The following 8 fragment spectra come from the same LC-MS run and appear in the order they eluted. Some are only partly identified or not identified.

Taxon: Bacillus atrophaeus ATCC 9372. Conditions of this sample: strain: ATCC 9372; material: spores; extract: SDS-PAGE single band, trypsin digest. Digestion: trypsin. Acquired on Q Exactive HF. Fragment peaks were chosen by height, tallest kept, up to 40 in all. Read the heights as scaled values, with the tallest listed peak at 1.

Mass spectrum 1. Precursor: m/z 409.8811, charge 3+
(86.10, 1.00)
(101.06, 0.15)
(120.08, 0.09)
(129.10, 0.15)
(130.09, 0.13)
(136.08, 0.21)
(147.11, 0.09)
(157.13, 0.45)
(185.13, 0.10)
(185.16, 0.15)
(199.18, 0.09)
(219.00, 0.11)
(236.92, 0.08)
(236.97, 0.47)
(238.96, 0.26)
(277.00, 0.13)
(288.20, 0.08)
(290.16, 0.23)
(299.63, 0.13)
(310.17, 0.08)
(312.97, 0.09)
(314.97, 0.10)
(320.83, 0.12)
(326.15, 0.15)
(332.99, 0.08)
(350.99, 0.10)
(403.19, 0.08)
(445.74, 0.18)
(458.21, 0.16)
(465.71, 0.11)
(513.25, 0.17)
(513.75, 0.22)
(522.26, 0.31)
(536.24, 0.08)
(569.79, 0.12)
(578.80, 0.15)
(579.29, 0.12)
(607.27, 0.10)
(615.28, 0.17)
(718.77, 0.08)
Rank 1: ALLVTDPGIYK + a calcium ion in place of two protons (+37.947 Da) (site open), high, 90%
What each peak is: 86.10 [immonium L/I], 129.10 [y1-18], 130.09 [y1-17], 136.08 [immonium Y], 147.11 [y1], 157.13 [a2], 185.13 [b2], 310.17 [y2], 465.71 [y8^2], 513.25 [y9-18^2], 513.75 [y9-17^2], 522.26 [y9^2], 569.79 [y10-18^2], 578.80 [y10^2]

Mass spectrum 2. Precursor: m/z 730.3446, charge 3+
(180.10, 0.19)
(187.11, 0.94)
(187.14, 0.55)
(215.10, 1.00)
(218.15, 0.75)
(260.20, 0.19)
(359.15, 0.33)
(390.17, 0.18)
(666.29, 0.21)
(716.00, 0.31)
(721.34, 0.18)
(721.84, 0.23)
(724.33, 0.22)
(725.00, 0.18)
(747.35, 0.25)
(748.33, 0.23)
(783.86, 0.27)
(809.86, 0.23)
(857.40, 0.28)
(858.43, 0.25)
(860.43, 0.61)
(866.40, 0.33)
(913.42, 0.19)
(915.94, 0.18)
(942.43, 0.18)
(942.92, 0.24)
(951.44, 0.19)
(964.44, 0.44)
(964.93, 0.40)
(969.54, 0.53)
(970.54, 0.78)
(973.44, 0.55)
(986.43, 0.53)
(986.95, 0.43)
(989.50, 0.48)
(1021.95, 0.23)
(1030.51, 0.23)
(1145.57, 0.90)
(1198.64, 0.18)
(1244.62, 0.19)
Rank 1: SGVDVIYHAAGATGTGVFTEAK + a calcium ion in place of two protons (+37.947 Da) (site open), low, 40%; else something else, low, 60%
What each peak is: 218.15 [y2], 359.15 [b4], 724.33 [prec-18^3], 809.86 [y16^2], 857.40 [y17-18^2], 866.40 [y17^2], 915.94 [y18^2], 964.44 [y19-18^2], 964.93 [y19-17^2], 973.44 [y19^2], 986.43 [b20^2], 1021.95 [b21^2]

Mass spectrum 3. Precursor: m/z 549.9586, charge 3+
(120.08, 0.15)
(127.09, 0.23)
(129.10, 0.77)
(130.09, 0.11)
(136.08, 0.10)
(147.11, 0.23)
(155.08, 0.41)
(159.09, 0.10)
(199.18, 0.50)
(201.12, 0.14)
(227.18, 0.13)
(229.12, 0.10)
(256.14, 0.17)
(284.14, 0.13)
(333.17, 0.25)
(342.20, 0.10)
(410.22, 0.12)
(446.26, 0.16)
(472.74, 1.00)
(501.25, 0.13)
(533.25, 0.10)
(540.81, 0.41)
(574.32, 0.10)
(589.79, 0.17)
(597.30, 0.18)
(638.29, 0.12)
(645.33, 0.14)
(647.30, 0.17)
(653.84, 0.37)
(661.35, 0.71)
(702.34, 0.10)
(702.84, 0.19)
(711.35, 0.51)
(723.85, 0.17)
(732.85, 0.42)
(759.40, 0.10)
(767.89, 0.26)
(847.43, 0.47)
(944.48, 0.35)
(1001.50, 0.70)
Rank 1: LLDLGAPSIIVQNEK with a calcium ion in place of two protons (+37.947 Da); the site is not settled, low, 40%; else ILDFFKEQTNHQK, very low, 10%; else something else, low, 50%
What each peak is under the best match: 129.10 [y1-18], 130.09 [y1-17], 147.11 [y1], 199.18 [a2], 227.18 [b2], 342.20 [b3], 597.30 [y11^2], 653.84 [y12^2], 702.34 [y13-18^2], 702.84 [y13-17^2], 711.35 [y13^2], 767.89 [y14^2]

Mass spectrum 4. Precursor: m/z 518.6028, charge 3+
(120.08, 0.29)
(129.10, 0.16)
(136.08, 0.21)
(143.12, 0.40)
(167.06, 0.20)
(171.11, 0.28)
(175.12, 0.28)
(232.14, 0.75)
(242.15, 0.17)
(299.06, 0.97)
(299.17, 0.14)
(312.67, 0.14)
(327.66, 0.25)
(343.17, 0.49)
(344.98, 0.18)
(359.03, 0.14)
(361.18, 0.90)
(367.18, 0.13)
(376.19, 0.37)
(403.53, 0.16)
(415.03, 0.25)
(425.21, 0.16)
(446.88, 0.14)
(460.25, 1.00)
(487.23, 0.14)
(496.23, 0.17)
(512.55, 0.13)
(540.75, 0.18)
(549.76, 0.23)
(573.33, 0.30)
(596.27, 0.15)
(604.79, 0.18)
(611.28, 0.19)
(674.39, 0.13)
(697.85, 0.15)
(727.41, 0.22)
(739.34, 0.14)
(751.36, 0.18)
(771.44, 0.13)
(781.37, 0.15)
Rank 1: LGIQAFEPTLVEGR plus an aluminium ion in place of three protons (+23.958 Da), site not determined, high, 90%
What each peak is: 120.08 [immonium F], 143.12 [a2], 171.11 [b2], 175.12 [y1], 232.14 [y2], 242.15 [internal IQ], 299.17 [internal GIQ], 343.17 [y3-18], 361.18 [y3], 460.25 [y4], 573.33 [y5], 674.39 [y6], 771.44 [y7]

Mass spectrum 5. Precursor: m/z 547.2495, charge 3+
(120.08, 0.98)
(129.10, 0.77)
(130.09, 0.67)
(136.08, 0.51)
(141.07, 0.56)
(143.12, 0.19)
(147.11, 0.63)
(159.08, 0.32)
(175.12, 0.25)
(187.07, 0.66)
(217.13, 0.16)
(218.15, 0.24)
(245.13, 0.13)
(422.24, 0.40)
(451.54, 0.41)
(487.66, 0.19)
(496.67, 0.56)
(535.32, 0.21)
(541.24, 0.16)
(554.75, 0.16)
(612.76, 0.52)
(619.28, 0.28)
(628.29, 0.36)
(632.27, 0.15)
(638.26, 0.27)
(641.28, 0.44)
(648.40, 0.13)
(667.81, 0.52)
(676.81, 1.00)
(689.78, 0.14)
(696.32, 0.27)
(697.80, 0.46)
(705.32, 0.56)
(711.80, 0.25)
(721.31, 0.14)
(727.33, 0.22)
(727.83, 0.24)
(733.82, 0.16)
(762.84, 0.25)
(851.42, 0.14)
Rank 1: ADTPFYSGDLLGFAK with a calcium ion in place of two protons (+37.947 Da) (unlocalised), high, 90%
What each peak is: 120.08 [immonium F], 129.10 [y1-18], 130.09 [y1-17], 136.08 [immonium Y], 147.11 [y1], 159.08 [a2], 187.07 [b2], 217.13 [internal PF-28], 218.15 [y2], 245.13 [internal PF], 422.24 [y4], 451.54 [y12^3], 535.32 [y5], 541.24 [prec-18^3], 554.75 [y10^2], 619.28 [y11-18^2], 628.29 [y11^2], 648.40 [y6], 667.81 [y12-18^2], 676.81 [y12^2], 727.33 [y13^2], 727.83 [y13^2+i]

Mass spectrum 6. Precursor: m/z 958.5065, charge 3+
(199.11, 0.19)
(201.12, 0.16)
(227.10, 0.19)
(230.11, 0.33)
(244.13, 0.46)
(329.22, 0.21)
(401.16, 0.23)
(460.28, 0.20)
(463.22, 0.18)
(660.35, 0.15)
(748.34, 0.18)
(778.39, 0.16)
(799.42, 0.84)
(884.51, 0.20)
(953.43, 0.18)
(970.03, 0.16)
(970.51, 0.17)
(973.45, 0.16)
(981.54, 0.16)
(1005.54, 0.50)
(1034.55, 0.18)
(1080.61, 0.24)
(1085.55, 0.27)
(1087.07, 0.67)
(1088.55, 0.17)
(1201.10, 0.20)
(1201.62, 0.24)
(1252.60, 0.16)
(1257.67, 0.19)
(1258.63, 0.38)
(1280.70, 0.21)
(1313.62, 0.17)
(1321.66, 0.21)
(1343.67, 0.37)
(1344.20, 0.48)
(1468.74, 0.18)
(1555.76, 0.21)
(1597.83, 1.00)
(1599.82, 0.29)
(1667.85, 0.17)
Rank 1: SVGIDDIYADLLPQDKVEQIEALEAK with an M+1 precursor, high, 90%
What each peak is: 201.12 [y2-17], 244.13 [b3], 401.16 [internal GIDD], 460.28 [y4], 463.22 [internal DIYA], 660.35 [y6], 799.42 [y14^2], 970.03 [y17^2], 1005.54 [y18^2], 1087.07 [y19^2], 1258.63 [y22^2], 1597.83 [y14]

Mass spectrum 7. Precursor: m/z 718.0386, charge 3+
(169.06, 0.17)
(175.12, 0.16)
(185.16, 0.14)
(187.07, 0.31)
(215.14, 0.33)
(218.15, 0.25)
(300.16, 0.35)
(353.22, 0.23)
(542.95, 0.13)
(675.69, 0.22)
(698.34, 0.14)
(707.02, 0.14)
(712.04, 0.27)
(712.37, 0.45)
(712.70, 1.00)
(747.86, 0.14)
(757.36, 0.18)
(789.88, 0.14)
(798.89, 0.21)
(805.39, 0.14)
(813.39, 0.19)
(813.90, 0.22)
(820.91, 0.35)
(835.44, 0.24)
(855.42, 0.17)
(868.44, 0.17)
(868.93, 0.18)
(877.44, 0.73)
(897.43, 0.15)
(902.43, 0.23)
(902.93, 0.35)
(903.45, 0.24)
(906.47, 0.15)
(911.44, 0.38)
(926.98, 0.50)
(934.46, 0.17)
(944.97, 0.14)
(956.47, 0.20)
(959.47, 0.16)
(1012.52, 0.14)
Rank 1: EGLVLFTYLHLAAEPELAK + a calcium ion in place of two protons (+37.947 Da) (site open), low, 40%; else something else, low, 60%
What each peak is: 169.06 [b2-18], 187.07 [b2], 218.15 [y2], 300.16 [b3], 712.04 [prec-18^3], 712.37 [prec-17^3], 712.70 [prec-17^3+i], 820.91 [y14^2], 868.44 [y15-18^2], 868.93 [y15-17^2], 877.44 [y15^2], 902.43 [b16-18^2], 902.93 [b16-18^2+i], 911.44 [b16^2], 926.98 [y16^2]

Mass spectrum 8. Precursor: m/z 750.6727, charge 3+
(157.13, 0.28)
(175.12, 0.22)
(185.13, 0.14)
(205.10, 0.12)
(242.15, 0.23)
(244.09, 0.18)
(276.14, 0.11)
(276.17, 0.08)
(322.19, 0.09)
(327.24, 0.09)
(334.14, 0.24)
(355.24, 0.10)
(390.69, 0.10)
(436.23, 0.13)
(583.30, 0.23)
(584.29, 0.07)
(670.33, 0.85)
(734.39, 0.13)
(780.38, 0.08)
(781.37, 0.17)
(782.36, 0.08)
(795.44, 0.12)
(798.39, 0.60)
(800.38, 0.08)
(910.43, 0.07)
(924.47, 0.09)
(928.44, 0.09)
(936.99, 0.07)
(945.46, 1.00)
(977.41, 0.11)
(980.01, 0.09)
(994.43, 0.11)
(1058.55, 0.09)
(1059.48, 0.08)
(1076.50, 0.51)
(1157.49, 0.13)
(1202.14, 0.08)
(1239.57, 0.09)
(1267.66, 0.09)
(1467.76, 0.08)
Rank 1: FGEM(+15.99)STLNNYMFQSFNFR with an M+1 precursor, high, 85%; else something else, very low, 15%
What each peak is: 175.12 [y1], 205.10 [b2], 276.14 [internal FQ], 322.19 [y2], 334.14 [b3], 390.69 [y6-18^2], 436.23 [y3], 583.30 [y4], 670.33 [y5], 780.38 [y6-18], 781.37 [y6-17], 782.36 [y12-17^2], 798.39 [y6], 928.44 [y7-17], 945.46 [y7], 1059.48 [y8-17], 1076.50 [y8], 1239.57 [y9]